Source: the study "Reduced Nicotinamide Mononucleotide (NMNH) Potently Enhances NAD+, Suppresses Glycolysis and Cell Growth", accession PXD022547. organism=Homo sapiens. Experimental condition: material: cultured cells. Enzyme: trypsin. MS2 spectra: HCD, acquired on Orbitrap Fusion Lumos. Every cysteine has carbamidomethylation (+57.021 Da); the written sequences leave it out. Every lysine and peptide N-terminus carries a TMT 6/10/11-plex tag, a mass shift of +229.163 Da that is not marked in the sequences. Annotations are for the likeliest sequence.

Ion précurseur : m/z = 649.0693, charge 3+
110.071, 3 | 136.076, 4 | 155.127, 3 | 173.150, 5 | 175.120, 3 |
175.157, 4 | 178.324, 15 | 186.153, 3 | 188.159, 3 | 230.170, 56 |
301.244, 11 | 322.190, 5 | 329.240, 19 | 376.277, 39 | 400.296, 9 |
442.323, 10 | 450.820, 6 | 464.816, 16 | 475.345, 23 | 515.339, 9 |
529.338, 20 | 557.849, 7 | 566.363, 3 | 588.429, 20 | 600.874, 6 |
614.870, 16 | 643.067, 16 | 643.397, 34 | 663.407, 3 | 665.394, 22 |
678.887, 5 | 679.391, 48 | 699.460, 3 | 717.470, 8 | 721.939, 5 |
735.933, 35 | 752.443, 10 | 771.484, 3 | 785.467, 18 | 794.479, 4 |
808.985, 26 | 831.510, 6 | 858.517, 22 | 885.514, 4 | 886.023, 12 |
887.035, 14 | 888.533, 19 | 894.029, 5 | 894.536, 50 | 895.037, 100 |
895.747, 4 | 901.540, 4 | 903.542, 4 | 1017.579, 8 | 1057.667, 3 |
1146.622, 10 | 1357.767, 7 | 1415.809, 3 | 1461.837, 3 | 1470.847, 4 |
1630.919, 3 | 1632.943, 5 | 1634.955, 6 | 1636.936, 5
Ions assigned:
376.277  y1
475.345  y2
588.429  y3
717.470  y4
831.510  y5
888.533  y6
1017.579  y7
1146.622  y8
752.443  y9++
808.985  y10++
329.240  b1
442.323  b2
400.296  b3++
464.816  b4++
1057.667  b5
529.338  b5++
557.849  b6++
614.870  b7++
1357.767  b8
679.391  b8++
1470.847  b9
735.933  b9++
785.467  b10++
699.460  y4-H2O
301.244  a1
643.067  precursor-H2O+++
643.397  precursor-NH3+++
230.170  whole tag
Assignment: VLKEEGNELVK (prob. 0.99)
Chemical formula: C79[13C]12H156N17[15N]3O25
Precursor mass error: -0.2 ppm
Protein: Mitochondrial import receptor subunit TOM34 (TOMM34, Q15785)
Taxon: Homo sapiens
Neutral mass: 1944.186 Da
Residues whose order the peaks leave open: none